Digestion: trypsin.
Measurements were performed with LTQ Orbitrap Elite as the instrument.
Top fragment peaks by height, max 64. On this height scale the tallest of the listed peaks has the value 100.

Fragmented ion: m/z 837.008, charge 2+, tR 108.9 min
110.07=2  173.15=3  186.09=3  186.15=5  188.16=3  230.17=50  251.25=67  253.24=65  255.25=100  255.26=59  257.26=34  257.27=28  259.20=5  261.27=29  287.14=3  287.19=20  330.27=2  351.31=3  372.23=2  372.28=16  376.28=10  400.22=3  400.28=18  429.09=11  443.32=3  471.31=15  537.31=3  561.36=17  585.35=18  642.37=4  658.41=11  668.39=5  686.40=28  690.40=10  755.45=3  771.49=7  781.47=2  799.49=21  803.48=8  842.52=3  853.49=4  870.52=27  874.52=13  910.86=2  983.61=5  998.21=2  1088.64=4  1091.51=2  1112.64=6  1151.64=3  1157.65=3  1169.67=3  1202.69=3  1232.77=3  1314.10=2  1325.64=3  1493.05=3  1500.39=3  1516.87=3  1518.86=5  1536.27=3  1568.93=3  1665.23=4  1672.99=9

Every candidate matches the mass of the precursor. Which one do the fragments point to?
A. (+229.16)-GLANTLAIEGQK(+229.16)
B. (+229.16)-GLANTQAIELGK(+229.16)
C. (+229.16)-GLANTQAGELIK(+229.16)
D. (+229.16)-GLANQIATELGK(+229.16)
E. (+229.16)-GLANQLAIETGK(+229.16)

A, namely (+229.16)-GLANTLAIEGQK(+229.16). For the b and y ions, the match counts are 17 for A, 8 for B, 8 for C, 7 for D and 7 for E.

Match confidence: almost certain, 99%
Labelled peaks:
376.28 → y1
561.36 → y3
690.40 → y4
803.48 → y5
874.52 → y6
1088.64 → y8
1202.69 → y9
287.19 → b1
400.28 → b2
471.31 → b3
585.35 → b4
686.40 → b5
799.49 → b6
870.52 → b7
983.61 → b8
1112.64 → b9
1169.67 → b10
668.39 → b5-H2O
781.47 → b6-H2O
853.49 → b7-NH3
259.20 → a1
372.28 → a2
443.32 → a3
658.41 → a5
771.49 → a6
842.52 → a7
1672.99 → precursor
287.14 → int(ANT)
400.22 → int(LANT)
230.17 → cleaved tag